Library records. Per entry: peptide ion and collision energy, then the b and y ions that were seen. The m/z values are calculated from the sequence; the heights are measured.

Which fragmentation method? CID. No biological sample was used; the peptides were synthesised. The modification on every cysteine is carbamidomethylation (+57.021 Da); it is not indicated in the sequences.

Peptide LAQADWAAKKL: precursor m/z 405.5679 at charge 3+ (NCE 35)
132.10|2 y1
185.13|18 b2
313.19|2 b3
358.73|14 y6^2
384.22|4 b4
388.29|4 y3
416.24|4 y7^2
451.76|32 y8^2
459.33|4 y4
478.25|9 b9^2
499.25|4 b5
515.79|100 y9^2
530.37|5 y5
542.30|51 b10^2
551.31|44 y10^2
716.45|2 y6

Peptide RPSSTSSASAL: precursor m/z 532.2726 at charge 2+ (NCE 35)
203.14|11 y2
254.16|3 b2
290.17|8 y3
361.21|3 y4
387.69|5 b8^2
431.21|35 b9^2
466.73|100 b10^2
616.30|5 b6
703.34|5 b7
774.37|24 b8
861.41|32 b9
932.44|27 b10

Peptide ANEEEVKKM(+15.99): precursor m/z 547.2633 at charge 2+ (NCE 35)
166.05|32 y1
186.09|14 b2
294.15|45 y2
315.13|23 b3
390.20|9 y6^2
400.69|9 b7^2
422.24|41 y3
444.17|9 b4
454.72|59 y7^2
464.74|32 b8^2
511.74|100 y8^2
521.31|55 y4
573.22|14 b5
650.35|50 y5
672.28|23 b6
779.40|41 y6
908.44|18 y7
928.47|59 b8

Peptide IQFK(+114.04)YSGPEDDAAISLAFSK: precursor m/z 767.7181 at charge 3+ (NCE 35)
226.63|1 y4^2
234.14|4 y2
242.15|13 b2
381.21|21 y3
383.23|2 y7^2
389.22|10 b3
397.71|1 b5^2
452.25|33 y4
454.27|4 y9^2
469.74|2 b7^2
511.78|3 y10^2
518.27|5 b8^2
565.33|27 y5
569.29|2 y11^2
582.79|5 b9^2
631.36|20 b4
633.81|5 y12^2
640.30|9 b10^2
652.37|85 y6
682.34|18 y13^2
697.81|13 b11^2
710.85|20 y14^2
733.33|30 b12^2
754.37|14 y15^2
794.42|18 b5
825.39|15 b14^2
836.49|87 y8
868.91|4 b15^2
881.45|17 b6
907.52|22 y9
925.45|5 b16^2
938.47|11 b7
956.97|16 y17^2
960.97|8 b17^2
1022.55|22 y10
1030.50|100 y18^2
1034.50|11 b18^2
1035.53|3 b8
1078.02|10 b19^2
1094.53|6 y19^2
1137.58|10 y11
1164.57|1 b9
1266.62|2 y12
1363.67|2 y13
1420.70|2 y14
1536.70|2 b13

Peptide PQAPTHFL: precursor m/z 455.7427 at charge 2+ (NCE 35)
226.12|38 b2
279.17|32 y2
297.16|41 b3
307.67|11 y5^2
316.66|81 b6^2
343.19|4 y6^2
390.20|100 b7^2
394.21|1 b4
407.22|5 y7^2
416.23|7 y3
495.26|4 b5
517.28|2 y4
614.33|34 y5
632.32|40 b6
685.37|64 y6
779.38|3 b7
813.43|5 y7

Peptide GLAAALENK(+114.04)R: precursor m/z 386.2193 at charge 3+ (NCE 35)
171.11|9 b2
242.15|2 b3
313.19|1 b4
422.74|4 y6^2
458.25|9 y7^2
493.77|100 y8^2
531.30|1 y3

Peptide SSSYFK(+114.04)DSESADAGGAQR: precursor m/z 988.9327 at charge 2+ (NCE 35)
303.18|3 y2
374.21|4 y3
425.17|2 b4
431.24|9 y4
488.26|36 y5
559.29|77 y6
572.24|5 b5
573.24|1 b9^2
674.32|47 y7
703.32|11 y13^2
709.79|2 b12^2
745.36|30 y8
776.85|29 y14^2
814.37|37 b6
832.39|77 y9
858.38|27 y15^2
901.88|33 b17^2
929.40|34 b7
945.42|5 y17^2
961.43|22 y10
1016.43|9 b8
1048.47|69 y11
1145.47|33 b9
1163.49|100 y12
1232.51|10 b10
1303.54|18 b11
1405.63|45 y13
1418.57|35 b12
1489.61|19 b13
1546.63|6 b14
1552.70|13 y14
1603.65|4 b15
1674.69|6 b16
1802.75|10 b17